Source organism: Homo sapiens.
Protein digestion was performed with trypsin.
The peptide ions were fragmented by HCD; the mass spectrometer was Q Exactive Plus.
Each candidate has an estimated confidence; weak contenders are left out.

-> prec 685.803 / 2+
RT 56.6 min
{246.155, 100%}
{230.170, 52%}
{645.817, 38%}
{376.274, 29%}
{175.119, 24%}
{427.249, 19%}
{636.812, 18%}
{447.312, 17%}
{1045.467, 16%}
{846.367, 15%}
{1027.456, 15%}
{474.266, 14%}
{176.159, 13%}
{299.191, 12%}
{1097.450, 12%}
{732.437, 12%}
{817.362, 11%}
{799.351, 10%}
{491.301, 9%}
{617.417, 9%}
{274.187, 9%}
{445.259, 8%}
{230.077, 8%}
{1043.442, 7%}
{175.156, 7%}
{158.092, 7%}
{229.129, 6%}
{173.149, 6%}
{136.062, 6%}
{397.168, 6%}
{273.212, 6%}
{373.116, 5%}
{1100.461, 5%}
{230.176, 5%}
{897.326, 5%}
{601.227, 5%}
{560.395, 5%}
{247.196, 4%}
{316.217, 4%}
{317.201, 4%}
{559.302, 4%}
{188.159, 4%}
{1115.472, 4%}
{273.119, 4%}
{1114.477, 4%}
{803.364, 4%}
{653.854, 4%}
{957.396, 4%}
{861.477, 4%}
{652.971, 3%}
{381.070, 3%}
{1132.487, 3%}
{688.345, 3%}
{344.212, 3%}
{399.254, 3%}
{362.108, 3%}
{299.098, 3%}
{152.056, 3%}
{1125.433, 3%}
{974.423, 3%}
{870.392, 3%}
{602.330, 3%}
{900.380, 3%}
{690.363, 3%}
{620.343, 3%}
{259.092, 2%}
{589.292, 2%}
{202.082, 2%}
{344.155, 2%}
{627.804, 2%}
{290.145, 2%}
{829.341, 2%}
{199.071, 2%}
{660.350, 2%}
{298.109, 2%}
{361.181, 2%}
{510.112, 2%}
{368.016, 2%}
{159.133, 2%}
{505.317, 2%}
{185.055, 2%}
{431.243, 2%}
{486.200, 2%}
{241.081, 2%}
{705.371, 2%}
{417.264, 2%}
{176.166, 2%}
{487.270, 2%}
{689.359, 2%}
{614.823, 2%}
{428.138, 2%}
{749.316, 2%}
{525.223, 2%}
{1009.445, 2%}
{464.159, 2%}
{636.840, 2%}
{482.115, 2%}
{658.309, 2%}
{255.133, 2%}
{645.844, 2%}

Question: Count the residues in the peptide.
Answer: Its length is 9 residues.

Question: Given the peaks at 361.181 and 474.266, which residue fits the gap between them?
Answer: The residue matching the gap of 113.085 is leucine or isoleucine (L/I), residue mass 113.084.

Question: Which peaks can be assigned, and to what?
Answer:
  175.119 y1 +R
  246.155 y2 +A
  361.181 y3 +D
  474.266 y4 +L
  589.292 y5 +D
  749.316 y6 +C[Carbamidomethyl]
  846.367 y7 +P
  974.423 y8 +Q
  397.168 b1 +[TMT6plex]-S[Phospho]
  525.223 b2 +Q
  897.326 b5 +PC[Carbamidomethyl]D
  1125.433 b7 +LD
  158.092 y1-NH3
  229.129 y2-NH3
  344.155 y3-NH3
  829.341 y7-NH3
  957.396 y8-NH3
  427.249 b2-H3PO4
  799.351 b5-H3PO4
  1027.456 b7-H3PO4
  1097.450 a7
  636.812 precursor-H3PO4^2+
  373.116 internal PC[Carbamidomethyl]D
  486.200 internal PC[Carbamidomethyl]DL
  601.227 internal PC[Carbamidomethyl]DLD
  230.170 cleaved tag

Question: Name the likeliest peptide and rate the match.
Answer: [TMT6plex]-S[Phospho]QPC[Carbamidomethyl]DLDAR (99%)